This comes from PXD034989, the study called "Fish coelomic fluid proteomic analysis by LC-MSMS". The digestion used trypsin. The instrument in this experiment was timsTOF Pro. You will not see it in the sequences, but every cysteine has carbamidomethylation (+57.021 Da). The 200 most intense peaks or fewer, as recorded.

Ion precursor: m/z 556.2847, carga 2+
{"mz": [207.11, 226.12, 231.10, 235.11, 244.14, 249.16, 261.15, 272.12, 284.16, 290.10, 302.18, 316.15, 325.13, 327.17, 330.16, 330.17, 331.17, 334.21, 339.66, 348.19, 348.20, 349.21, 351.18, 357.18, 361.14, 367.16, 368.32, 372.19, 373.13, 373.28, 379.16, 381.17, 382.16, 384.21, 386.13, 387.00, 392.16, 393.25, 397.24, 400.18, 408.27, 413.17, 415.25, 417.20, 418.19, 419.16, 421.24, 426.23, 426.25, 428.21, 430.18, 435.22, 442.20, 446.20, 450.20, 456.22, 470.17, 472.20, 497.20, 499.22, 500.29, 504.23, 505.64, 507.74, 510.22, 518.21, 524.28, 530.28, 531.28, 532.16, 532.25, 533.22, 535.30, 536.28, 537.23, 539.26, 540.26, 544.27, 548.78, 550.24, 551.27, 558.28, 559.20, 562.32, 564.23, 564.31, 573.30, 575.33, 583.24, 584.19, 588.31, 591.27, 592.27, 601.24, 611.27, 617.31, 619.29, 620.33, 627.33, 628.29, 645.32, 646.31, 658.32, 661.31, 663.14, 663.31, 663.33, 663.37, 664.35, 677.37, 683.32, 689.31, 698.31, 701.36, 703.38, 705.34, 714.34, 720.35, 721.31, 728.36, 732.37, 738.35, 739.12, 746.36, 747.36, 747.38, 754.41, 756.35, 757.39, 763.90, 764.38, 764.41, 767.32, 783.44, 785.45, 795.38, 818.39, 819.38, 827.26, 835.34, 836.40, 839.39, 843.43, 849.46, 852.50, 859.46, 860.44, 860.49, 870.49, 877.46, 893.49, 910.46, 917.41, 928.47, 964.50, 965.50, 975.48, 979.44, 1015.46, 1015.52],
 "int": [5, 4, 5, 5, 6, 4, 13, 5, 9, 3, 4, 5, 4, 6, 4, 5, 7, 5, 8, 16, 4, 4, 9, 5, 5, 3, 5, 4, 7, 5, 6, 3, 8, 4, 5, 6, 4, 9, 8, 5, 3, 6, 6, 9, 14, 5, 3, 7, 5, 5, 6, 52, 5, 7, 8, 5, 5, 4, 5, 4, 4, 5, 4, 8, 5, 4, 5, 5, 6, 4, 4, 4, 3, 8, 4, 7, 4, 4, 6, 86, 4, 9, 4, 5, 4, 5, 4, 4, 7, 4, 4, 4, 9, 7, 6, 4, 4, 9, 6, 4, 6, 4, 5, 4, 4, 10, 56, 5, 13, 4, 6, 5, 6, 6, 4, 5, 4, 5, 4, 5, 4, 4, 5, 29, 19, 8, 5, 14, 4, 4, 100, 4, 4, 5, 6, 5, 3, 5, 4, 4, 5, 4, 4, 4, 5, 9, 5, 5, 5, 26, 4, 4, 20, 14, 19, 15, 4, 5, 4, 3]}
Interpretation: FSLTLDSSNK
Certainty: very strong
Elemental formula: C48H78N12O18 | Calculated mass: 1110.5557 Da | Precursor mass error: -0.8 ppm | Cleavages seen: 8 of 9 | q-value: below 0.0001 | Order not fixed by the main ion series: N9-K10
Assignments:
m/z 207.11: a(2)
m/z 261.15: y(2)
m/z 316.15: internal-LDS
m/z 330.16: internal-TLD
m/z 330.17: y(3)-H2O
m/z 331.17: y(3)-NH3
m/z 348.19: b(3)
m/z 415.25: internal-SLTL
m/z 417.20: y(4)-H2O
m/z 418.19: y(4)-NH3
m/z 435.22: y(4)
m/z 533.22: y(5)-NH3
m/z 550.24: y(5)
m/z 562.32: b(5)
m/z 645.32: y(6)-H2O
m/z 646.31: y(6)-NH3
m/z 663.33: y(6)
m/z 746.36: y(7)-H2O
m/z 747.36: y(7)-H2O isotope
m/z 764.38: b(7)
m/z 859.46: y(8)-H2O
m/z 860.44: y(8)-NH3
m/z 877.46: y(8)
m/z 964.50: y(9)
m/z 965.50: y(9) isotope